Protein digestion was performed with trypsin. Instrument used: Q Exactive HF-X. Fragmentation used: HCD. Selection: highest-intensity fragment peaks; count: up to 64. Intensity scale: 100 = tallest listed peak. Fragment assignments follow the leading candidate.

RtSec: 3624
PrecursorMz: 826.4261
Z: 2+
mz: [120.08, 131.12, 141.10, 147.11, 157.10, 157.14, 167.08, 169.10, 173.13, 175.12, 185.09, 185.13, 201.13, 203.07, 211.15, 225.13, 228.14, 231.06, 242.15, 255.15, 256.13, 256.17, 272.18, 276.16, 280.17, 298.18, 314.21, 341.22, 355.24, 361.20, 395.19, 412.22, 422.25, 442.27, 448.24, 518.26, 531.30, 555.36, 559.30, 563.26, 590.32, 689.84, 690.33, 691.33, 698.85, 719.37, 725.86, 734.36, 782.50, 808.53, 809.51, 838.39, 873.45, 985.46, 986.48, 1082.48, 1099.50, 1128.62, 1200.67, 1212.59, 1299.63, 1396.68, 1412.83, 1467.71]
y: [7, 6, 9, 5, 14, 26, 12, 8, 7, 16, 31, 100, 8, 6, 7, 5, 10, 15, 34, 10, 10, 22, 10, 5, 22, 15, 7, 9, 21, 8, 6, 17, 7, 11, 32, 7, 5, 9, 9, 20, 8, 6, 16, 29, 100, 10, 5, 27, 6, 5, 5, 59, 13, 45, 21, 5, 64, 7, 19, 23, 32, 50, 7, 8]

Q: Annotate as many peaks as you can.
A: y(1) +R (175.12) | y(2) +W (361.20) | y(3) +S (448.24) | y(4) +D (563.26) | y(5) +Q (691.33) | y(6) +F (838.39) | y(7) +F (985.46) | y(8) +N (1099.50) | y(9) +L (1212.59) | y(10) +S (1299.63) | y(11) +P (1396.68) | y(11)²⁺ (698.85) | y(12) +A (1467.71) | y(12)²⁺ (734.36) | b(2) +IA (185.13) | b(3) +A (256.17) | y(8)-NH3 (1082.48) | y(11)-H2O²⁺ (689.84) | y(11)-NH3²⁺ (690.33) | y(12)-NH3²⁺ (725.86) | b(5)-H2O (422.25) | a(2) (157.14) | int AP-CO (141.10) | int PS-CO (157.10) | int PS-H2O (167.08) | int AP (169.10) | int SL-CO (173.13) | int PS (185.09) | int SL (201.13) | int DS (203.07) | int LN (228.14) | int APS (256.13) | int PSL-H2O (280.17) | int PSL (298.18) | int PSLN (412.22) | int PSLNF (559.30) | imm(F) (120.08)

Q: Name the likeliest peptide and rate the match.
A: IAAPSLNFFQDSWR 99%